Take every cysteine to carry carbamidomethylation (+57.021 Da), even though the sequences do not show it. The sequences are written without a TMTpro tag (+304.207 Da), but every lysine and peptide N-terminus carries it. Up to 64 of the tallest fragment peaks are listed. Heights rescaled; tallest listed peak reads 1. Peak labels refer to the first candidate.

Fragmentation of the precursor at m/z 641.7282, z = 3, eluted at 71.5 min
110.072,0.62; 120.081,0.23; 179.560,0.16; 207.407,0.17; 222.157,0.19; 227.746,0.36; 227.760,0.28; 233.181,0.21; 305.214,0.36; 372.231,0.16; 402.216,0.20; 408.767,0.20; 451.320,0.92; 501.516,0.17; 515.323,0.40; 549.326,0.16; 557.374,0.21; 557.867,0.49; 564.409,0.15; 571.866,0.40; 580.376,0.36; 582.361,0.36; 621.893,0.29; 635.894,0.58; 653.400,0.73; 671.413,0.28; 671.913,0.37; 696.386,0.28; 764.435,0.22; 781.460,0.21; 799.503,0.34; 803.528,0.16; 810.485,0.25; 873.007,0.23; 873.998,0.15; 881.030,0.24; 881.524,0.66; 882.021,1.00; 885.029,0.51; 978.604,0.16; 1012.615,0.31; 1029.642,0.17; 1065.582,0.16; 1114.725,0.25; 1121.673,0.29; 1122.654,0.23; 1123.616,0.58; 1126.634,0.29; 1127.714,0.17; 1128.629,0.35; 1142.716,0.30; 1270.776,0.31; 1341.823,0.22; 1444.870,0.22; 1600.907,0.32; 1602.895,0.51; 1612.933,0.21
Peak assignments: y1 +K at 451.32, y2 +M at 582.36, y3 +A at 653.40, y4 +Q at 781.46, b4 2+ at 408.77, b6 +VN at 1029.64, b6 2+ at 515.32, b7 +L at 1142.72, b7 2+ at 571.87, b8 +Q at 1270.78, b8 2+ at 635.89, b9 +A at 1341.82, b9 2+ at 671.41, y4-NH3 at 764.44, b2-NH3 at 557.37, b4-NH3 at 799.50, b6-NH3 at 1012.62, a7 at 1114.73, intact tag at 305.21, b9 2+ 13C at 671.91
Best match: LRLEVNLQAMK (99%)
Modified residues: only the fixed ones | Formula: C73[13C]14H153N19[15N]4O22S | Calculated mass: 1922.1632 Da | Precursor mass error: -0.2 ppm | Explained intensity: 39% | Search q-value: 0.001 | Protein match: Myosin-9 (MYH9, P35579) | Location: 1556-1566 | Protein's organism: Homo sapiens

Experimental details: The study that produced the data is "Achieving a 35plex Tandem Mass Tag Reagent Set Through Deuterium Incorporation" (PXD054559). The sample was prepared from Homo sapiens. The sample: material: cells. Proteolytic enzyme: trypsin. The fragmentation method was HCD.